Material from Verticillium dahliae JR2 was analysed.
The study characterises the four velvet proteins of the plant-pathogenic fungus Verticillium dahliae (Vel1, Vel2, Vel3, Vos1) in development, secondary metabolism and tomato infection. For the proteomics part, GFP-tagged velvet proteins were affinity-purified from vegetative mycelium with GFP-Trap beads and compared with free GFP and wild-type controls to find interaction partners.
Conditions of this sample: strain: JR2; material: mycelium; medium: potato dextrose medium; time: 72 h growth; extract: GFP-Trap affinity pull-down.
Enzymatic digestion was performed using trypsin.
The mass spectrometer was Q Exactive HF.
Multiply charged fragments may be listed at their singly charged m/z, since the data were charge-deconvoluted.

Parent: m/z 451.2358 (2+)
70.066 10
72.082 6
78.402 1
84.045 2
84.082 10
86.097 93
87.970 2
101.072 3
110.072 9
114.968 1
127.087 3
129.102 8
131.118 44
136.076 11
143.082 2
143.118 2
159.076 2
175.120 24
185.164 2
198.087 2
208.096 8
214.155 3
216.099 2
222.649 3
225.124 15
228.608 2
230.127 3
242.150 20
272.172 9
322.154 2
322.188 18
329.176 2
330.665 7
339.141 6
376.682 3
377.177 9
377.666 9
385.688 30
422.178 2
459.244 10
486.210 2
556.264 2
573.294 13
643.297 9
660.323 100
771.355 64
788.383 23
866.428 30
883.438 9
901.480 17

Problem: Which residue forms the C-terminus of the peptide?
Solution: Arginine, R.

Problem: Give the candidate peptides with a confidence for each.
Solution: LQSNHFR, very strong

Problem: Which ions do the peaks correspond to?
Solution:
84.045 imm. Q-NH3
86.097 imm. L/I
101.072 imm. Q
110.072 imm. H
175.120 y1
198.087 int. QS-H2O
214.155 a2
216.099 int. QS
225.124 b2-NH3
242.150 b2
322.154 y5-NH3^2
322.188 y2
330.665 y5^2
339.141 int. SNH
385.688 y6-H2O^2
459.244 y3
486.210 int. SNHF
556.264 y4-NH3
573.294 y4
643.297 y5-NH3
660.323 y5
771.355 y6-NH3
788.383 y6

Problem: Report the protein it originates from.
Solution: 60S ribosomal protein L13 (BJF96_g9689, A0A2J8E699), residues 9 to 15.

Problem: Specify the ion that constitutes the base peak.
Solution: m/z 660.323 is y5: the last 5 residues (SNHFR), charge 1+.

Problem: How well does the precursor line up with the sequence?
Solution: Calc. m/z 451.2356, error +0.5 ppm.